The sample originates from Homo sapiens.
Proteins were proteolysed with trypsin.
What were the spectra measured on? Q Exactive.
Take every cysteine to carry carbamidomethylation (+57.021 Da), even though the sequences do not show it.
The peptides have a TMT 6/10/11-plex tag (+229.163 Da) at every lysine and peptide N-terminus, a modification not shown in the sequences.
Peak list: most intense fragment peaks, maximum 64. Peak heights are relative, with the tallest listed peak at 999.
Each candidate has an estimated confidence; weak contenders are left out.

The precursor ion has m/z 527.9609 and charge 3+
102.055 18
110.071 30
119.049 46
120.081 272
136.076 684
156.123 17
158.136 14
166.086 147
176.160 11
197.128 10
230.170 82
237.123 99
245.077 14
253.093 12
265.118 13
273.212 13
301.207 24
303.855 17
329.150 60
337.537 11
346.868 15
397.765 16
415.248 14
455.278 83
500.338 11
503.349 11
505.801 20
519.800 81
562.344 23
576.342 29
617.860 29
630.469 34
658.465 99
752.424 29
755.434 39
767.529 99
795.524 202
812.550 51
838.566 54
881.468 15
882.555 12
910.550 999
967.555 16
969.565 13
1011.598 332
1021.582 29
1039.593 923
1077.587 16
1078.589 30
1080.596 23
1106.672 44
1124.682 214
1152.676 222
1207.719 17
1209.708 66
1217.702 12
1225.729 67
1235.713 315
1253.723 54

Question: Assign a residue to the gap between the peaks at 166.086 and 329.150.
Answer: For a gap of 163.064, the match is tyrosine (Y), with residue mass 163.063.

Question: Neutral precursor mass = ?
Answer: Neutral mass = 3 × (m/z − 1.00728) = 1580.861 Da.

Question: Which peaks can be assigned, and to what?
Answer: 166.09 y1 +F; 329.15 y2 +Y; 301.21 b1 +A; 658.47 b2 +K; 795.52 b3 +H; 910.55 b4 +D; 1039.59 b5 +E; 1152.68 b6 +L; 1253.72 b7 +T; 1021.58 b5-H2O; 1235.71 b7-H2O; 273.21 a1; 630.47 a2; 767.53 a3; 882.56 a4; 1011.60 a5; 1124.68 a6; 1225.73 a7; 237.12 int TY-CO; 245.08 int DE; 253.09 int HD; 265.12 int TY; 102.06 imm. E; 110.07 imm. H; 120.08 imm. F; 136.08 imm. Y; 230.17 tag ion

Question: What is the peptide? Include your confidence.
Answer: AKHDELTYF
P(correct): 0.99
Other contenders: none

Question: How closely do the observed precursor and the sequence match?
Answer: A theoretical m/z of 527.9608 puts the error at +0.3 ppm.

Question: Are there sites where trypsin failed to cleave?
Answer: Yes, 1: after K2.

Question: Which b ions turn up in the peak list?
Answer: b1, b2, b3, b4, b5, b6 and b7.